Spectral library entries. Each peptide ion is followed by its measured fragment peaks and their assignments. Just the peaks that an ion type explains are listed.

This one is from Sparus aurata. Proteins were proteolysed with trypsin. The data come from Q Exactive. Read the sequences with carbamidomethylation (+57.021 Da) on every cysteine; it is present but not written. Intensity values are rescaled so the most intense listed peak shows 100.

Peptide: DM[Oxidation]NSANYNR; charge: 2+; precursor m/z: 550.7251
[175.119,62.9] (y1), [199.072,37.9] (b2-64), [263.070,100.0] (b2), [272.136,26.2] (y2-17), [289.162,62.7] (y2), [313.114,28.1] (b3-64), [377.114,25.5] (b3), [452.227,34.8] (y3), [566.268,70.1] (y4), [637.306,90.6] (y5),
[724.335,66.4] (y6), [821.351,24.7] (y7-17), [838.380,66.7] (y7)
Assignment confidence: 0.99